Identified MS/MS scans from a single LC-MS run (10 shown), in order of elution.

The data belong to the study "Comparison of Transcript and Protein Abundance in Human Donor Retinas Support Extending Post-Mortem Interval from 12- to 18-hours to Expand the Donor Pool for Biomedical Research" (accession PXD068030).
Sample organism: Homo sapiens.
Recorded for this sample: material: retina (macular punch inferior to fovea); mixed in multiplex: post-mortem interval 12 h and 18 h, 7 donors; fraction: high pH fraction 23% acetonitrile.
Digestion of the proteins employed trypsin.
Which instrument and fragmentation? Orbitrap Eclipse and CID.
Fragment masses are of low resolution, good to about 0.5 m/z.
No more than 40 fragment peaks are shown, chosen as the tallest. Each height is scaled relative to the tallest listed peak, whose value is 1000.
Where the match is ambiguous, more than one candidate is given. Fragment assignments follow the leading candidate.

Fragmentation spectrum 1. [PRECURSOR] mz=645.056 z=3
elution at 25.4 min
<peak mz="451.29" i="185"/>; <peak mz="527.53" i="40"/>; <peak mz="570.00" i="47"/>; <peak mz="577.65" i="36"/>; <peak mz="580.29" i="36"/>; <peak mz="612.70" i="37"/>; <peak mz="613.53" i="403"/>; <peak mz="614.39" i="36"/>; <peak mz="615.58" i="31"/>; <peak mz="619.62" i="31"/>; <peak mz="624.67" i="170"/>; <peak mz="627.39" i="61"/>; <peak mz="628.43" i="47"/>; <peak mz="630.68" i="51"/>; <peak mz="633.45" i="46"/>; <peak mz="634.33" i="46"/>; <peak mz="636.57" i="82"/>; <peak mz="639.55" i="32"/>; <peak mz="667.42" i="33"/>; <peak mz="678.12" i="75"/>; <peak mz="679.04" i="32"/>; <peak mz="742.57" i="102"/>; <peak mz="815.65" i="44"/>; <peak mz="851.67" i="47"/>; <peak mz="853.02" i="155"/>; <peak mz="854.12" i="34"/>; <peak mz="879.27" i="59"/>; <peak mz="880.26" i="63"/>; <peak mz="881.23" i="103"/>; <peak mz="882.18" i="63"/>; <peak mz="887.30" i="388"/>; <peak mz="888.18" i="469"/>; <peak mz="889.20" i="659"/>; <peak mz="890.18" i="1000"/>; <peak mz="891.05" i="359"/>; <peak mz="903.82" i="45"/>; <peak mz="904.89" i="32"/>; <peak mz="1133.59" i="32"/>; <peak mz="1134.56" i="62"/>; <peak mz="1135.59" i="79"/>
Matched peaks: 451.29 y1, 527.53 b4^2, 678.12 b7^2
Best candidate: [TMTpro]-K[TMTpro]QSTTEAQK[TMTpro]
Confidence in the match: good
Share of listed intensity explained: 6%
Bonds covered: 3 of 8
Protein match: Nuclear mitotic apparatus protein 1 (NUMA1, Q14980)
Position in protein: 2024-2032
Residues the ladder does not order: K1-T4, T5-A7

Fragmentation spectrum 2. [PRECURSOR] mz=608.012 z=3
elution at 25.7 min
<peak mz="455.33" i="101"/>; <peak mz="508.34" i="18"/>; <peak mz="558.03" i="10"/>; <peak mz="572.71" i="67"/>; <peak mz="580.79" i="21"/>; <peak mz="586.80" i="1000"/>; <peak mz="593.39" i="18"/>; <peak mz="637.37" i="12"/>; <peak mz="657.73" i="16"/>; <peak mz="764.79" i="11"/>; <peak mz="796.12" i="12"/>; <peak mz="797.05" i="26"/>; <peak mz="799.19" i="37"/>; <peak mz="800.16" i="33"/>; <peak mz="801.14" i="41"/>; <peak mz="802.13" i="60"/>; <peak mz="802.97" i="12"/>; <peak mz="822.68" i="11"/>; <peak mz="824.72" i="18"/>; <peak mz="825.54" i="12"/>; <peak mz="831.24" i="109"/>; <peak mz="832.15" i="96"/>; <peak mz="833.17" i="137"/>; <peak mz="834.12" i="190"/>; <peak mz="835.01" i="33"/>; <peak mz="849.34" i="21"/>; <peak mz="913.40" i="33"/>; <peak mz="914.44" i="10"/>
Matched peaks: 455.33 b3^2, 913.40 y5, 914.44 y5 M+1
Best candidate: [TMTpro]-GK[TMTpro]DM[Oxidation]EEGK[TMTpro]
Confidence in the match: good
Share of listed intensity explained: 7%
Bonds covered: 1 of 7
Protein match: Neural cell adhesion molecule 1 (NCAM1, P13591)
Position in protein: 769-776
Residues the ladder does not order: G1-D3, M4-K8

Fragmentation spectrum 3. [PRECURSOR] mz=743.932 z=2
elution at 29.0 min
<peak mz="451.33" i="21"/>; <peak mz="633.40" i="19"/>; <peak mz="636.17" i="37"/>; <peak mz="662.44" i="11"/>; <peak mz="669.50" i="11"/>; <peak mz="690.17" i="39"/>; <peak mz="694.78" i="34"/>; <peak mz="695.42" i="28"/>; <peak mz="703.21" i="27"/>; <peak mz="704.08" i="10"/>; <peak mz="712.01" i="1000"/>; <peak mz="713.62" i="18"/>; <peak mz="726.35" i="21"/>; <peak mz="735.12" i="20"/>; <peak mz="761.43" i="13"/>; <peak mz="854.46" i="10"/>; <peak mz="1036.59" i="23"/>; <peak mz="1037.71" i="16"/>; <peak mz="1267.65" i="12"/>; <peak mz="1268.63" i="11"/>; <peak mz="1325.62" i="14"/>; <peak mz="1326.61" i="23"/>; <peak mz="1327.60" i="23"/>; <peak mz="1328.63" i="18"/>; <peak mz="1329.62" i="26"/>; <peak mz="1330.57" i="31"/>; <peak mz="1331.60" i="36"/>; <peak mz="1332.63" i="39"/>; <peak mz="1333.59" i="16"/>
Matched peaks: 451.33 y1, 633.40 b3, 726.35 y3, 735.12 parent-H2O^2, 761.43 b4, 1036.59 b6, 1037.71 b6 M+1
Best candidate: [TMTpro]-SQLQM[Oxidation]QK[TMTpro]
Confidence in the match: good
Share of listed intensity explained: 8%
Bonds covered: 3 of 6
Protein match: Interphotoreceptor matrix proteoglycan 1 (IMPG1, Q17R60)
Position in protein: 266-272
Residues the ladder does not order: S1-L3, M5-Q6

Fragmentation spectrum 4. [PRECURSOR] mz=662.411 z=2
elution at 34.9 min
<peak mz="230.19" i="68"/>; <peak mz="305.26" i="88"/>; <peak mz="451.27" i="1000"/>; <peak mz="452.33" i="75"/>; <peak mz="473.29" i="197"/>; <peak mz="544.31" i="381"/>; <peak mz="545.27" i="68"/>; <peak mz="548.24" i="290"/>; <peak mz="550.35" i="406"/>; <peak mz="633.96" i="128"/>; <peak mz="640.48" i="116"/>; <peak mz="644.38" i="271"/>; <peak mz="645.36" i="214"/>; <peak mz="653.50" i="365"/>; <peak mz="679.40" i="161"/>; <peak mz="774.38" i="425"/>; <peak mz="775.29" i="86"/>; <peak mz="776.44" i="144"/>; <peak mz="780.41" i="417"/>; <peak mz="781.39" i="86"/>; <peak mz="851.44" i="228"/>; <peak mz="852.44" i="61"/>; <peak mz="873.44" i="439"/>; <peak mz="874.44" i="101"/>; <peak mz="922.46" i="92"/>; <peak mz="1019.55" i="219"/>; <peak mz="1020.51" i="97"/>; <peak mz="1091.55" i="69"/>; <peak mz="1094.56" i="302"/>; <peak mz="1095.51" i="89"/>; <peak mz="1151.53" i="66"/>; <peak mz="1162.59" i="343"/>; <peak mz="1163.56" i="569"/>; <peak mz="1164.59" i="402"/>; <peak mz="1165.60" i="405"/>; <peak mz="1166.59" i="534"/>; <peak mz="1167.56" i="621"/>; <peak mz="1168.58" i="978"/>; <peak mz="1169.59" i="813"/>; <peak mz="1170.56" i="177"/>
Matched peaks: 451.27 y1, 452.33 y1 M+1, 473.29 b2, 544.31 b3, 545.27 b3 M+1, 550.35 y2, 645.36 b4, 653.50 parent-H2O^2, 679.40 y3, 774.38 b5, 775.29 b5 M+1, 780.41 y4, 781.39 y4 M+1, 851.44 y5, 852.44 y5 M+1, 873.44 b6, 874.44 b6 M+1, 922.46 y6
Best candidate: [TMTpro]-PAATEVK[TMTpro]
Confidence in the match: good
Share of listed intensity explained: 41%
Bonds covered: 6 of 6
Residues the ladder does not order: none

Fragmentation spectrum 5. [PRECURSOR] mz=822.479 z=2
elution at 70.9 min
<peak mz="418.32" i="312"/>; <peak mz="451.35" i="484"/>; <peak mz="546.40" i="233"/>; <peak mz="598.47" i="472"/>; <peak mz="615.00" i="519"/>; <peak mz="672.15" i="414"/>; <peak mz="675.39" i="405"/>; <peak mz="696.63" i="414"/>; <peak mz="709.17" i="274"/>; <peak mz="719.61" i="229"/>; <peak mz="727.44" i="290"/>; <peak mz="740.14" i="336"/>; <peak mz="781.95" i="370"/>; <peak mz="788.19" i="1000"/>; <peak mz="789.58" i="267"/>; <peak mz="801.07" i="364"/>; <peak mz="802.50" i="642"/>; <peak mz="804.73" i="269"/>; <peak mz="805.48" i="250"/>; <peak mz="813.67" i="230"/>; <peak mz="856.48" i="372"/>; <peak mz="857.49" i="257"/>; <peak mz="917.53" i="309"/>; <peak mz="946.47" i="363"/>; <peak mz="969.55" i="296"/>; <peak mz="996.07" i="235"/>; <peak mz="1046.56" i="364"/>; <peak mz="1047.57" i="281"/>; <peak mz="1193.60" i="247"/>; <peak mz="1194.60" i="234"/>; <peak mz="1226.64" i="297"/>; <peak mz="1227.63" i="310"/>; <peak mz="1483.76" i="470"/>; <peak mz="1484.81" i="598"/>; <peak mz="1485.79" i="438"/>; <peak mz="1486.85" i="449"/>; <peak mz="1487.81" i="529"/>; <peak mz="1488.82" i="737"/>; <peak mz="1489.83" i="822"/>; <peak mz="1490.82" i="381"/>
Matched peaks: 418.32 b1, 451.35 y1, 546.40 b2, 598.47 y2, 675.39 b3, 727.44 y3, 813.67 parent-H2O^2, 856.48 y4, 857.49 y4 M+1, 917.53 b5, 969.55 y5, 1046.56 b6, 1047.57 b6 M+1, 1193.60 b7, 1194.60 b7 M+1, 1226.64 y7
Best candidate: [TMTpro]-LQEIEEFK[TMTpro]
Confidence in the match: firm
Share of listed intensity explained: 32%
Bonds covered: 7 of 7
Protein match: Protein PET100 homolog, mitochondrial (PET100, P0DJ07)
Position in protein: 47-54
Residues the ladder does not order: none

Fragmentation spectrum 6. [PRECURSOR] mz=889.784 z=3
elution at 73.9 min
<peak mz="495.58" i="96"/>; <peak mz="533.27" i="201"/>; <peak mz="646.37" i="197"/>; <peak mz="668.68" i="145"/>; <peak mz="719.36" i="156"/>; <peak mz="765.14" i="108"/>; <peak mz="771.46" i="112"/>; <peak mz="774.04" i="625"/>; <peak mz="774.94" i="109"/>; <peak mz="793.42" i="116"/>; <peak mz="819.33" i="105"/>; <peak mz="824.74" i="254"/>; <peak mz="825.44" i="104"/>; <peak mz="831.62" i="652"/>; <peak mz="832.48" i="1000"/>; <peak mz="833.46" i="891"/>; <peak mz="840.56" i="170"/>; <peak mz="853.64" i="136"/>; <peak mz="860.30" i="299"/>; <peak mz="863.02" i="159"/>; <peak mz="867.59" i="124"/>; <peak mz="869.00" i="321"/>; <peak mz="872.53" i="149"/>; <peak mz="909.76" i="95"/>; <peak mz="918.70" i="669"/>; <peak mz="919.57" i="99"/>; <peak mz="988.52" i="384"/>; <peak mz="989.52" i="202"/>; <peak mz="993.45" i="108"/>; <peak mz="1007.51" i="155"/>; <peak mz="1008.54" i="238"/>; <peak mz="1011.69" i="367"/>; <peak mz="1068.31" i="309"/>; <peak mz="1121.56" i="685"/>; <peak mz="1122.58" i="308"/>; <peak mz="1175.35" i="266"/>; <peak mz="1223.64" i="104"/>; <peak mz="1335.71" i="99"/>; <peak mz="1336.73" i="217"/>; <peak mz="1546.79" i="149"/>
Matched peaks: 533.27 y5, 646.37 y6, 774.04 y14^2, 819.33 b5, 831.62 b13-H2O^2, 832.48 y7, 840.56 b13^2, 869.00 b14^2, 872.53 y16-H2O^2, 909.76 b15-H2O^2, 918.70 b15^2, 988.52 y9, 989.52 y9 M+1, 993.45 b7, 1011.69 b16^2, 1068.31 b17^2, 1121.56 b8, 1122.58 b8 M+1, 1175.35 b19^2, 1546.79 y14
Best candidate: [TMTpro]-VASEQSSQPTC[Carbamidomethyl]TVGVWIDVGSR
Confidence in the match: good
Share of listed intensity explained: 65%
Bonds covered: 9 of 21
Protein match: Cytochrome b-c1 complex subunit 1, mitochondrial (UQCRC1, P31930)
Position in protein: 59-80
Residues the ladder does not order: V1-Q5, P9-V13, D18-V19, G20-R22

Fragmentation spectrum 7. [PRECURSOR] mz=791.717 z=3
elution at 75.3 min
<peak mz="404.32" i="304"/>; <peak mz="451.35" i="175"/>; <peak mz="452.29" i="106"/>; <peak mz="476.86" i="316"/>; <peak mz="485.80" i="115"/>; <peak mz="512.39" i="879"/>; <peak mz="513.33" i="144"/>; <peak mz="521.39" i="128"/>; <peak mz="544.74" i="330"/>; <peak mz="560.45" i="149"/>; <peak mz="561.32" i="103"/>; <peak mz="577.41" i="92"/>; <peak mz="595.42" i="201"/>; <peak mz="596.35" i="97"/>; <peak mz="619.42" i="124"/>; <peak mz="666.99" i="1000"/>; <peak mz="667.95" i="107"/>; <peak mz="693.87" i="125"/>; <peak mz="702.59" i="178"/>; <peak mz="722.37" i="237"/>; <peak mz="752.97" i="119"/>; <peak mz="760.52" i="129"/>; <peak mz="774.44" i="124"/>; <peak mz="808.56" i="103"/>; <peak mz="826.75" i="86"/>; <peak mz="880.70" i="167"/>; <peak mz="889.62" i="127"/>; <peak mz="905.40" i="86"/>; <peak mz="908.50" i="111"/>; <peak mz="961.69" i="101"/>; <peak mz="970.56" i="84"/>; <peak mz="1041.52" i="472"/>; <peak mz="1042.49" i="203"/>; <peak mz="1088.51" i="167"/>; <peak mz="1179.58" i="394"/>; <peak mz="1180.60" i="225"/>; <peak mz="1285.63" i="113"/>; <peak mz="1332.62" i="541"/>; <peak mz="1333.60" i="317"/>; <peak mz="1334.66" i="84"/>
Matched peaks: 521.39 b7^2, 544.74 y9^2, 666.99 y11^2, 702.59 y12^2, 722.37 b4, 752.97 y13^2, 826.75 y14^2, 905.40 b14-H2O^2, 970.56 b6, 1041.52 b7, 1042.49 b7 M+1, 1088.51 y9, 1285.63 b9, 1332.62 y11, 1333.60 y11 M+1
Best candidate: [TMTpro]-SC[Carbamidomethyl]GLFTAPFPQDSDELER
Confidence in the match: good
Share of listed intensity explained: 47%
Bonds covered: 5 of 17
Protein match: E3 ubiquitin-protein ligase HECTD1 (HECTD1, Q9ULT8)
Position in protein: 2223-2240
Residues the ladder does not order: S1-L4, P8-F9, P10-R18

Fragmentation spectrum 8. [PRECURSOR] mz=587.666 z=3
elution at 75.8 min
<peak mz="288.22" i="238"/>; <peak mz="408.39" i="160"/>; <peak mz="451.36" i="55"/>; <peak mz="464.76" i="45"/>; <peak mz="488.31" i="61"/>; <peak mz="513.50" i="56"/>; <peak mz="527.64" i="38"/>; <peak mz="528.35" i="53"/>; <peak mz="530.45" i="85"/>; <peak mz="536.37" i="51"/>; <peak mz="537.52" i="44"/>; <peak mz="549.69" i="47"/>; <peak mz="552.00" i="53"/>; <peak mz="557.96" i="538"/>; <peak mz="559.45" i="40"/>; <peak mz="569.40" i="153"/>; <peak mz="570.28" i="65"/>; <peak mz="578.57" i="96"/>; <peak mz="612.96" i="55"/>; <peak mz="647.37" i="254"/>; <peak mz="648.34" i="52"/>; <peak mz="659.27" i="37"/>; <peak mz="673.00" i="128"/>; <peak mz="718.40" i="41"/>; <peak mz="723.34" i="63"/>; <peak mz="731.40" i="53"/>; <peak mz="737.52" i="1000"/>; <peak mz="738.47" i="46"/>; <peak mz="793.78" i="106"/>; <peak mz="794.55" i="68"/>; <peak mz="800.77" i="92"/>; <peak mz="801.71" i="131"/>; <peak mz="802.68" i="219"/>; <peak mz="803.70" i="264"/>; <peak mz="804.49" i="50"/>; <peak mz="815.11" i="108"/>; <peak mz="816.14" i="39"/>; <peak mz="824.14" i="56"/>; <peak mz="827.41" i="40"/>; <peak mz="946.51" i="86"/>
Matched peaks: 288.22 y2, 408.39 y6^2, 464.76 b6-H2O^2, 528.35 y4-H2O, 552.00 b7^2, 557.96 y9^2, 647.37 b3, 648.34 b3 M+1, 659.27 y5, 673.00 b9^2, 718.40 b4, 737.52 b10^2, 793.78 b11^2, 946.51 b6
Best candidate: [TMTpro]-LNDALDRLEELR
Confidence in the match: firm
Share of listed intensity explained: 57%
Bonds covered: 7 of 11
Protein match: Dystonin (DST, Q03001)
Position in protein: 7166-7177
Residues the ladder does not order: L1-D3, L5-D6, L8-E9

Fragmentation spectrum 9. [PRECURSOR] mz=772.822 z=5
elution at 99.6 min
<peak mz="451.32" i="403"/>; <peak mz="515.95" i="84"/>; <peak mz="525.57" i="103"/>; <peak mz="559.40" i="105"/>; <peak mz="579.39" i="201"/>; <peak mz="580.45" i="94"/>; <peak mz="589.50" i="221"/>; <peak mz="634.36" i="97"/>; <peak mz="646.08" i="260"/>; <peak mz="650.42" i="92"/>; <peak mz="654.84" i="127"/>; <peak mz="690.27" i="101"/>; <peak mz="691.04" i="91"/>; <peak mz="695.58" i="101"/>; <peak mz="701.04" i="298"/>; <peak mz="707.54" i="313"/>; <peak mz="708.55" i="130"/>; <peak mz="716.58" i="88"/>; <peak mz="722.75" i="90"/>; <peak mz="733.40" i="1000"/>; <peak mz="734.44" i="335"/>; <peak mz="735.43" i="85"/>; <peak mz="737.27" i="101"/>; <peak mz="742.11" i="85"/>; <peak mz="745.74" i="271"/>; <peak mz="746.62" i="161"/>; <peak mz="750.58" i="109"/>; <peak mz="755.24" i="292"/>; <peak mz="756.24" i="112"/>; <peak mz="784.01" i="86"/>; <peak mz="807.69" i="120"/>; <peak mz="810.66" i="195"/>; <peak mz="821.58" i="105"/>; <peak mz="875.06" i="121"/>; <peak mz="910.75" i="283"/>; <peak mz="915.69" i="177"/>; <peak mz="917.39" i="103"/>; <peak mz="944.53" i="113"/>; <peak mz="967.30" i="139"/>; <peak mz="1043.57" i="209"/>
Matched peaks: 451.32 y1, 579.39 y2, 580.45 y2 M+1, 589.50 y8^2, 634.36 b3, 646.08 y9^2, 650.42 y3, 695.58 y10^2, 707.54 y4, 708.55 y4 M+1, 733.40 b4, 734.44 b4 M+1, 810.66 y12^2, 910.75 y14^2, 967.30 y15^2
Best candidate: [TMTpro]-EEAVPEASPVTQAGASVITVETVIQENVGAQK[TMTpro]
Confidence in the match: good
Share of listed intensity explained: 54%
Bonds covered: 12 of 31
Protein match: Band 4.1-like protein 2 (EPB41L2, O43491)
Position in protein: 791-822
Residues the ladder does not order: E1-A3, P5-V17, T19-V20, E21-T22, Q25-V28

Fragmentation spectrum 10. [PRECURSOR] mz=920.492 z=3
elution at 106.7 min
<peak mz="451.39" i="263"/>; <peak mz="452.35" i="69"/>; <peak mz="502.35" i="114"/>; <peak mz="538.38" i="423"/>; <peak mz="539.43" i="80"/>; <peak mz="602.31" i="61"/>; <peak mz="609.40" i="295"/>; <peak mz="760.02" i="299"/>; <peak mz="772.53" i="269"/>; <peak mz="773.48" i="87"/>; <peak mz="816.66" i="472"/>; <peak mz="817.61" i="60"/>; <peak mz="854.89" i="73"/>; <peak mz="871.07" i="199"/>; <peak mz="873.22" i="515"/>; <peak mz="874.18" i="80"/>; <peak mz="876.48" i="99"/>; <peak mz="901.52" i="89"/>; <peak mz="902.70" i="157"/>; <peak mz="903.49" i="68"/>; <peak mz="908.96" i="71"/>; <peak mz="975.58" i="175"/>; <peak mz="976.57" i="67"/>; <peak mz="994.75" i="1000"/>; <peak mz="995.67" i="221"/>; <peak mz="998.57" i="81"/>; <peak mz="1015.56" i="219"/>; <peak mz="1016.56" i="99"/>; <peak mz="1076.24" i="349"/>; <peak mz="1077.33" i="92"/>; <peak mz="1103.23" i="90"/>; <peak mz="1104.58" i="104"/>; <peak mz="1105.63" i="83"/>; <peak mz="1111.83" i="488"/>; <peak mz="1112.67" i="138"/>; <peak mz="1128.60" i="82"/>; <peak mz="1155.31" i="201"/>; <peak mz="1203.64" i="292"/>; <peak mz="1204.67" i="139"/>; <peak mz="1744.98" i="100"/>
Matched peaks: 451.39 y1, 452.35 y1 M+1, 538.38 y2, 539.43 y2 M+1, 602.31 b8^2, 609.40 y3, 760.02 b11^2, 772.53 y4, 773.48 y4 M+1, 816.66 b12^2, 873.22 b13^2, 876.48 b5, 901.52 y5, 975.58 b6, 976.57 b6 M+1, 994.75 b15^2, 998.57 y6-NH3, 1015.56 y6, 1016.56 y6 M+1, 1076.24 b16^2, 1104.58 b7, 1105.63 b7 M+1, 1111.83 b17^2, 1128.60 y7, 1155.31 b18^2, 1203.64 b8, 1204.67 b8 M+1, 1744.98 b13
Best candidate: [TMTpro]-NSEQIVEVGEELINEYASK[TMTpro]
Confidence in the match: firm
Share of listed intensity explained: 83%
Bonds covered: 12 of 18
Protein match: ER membrane protein complex subunit 2 (EMC2, Q15006)
Position in protein: 29-47
Residues the ladder does not order: N1-I5, G9-E11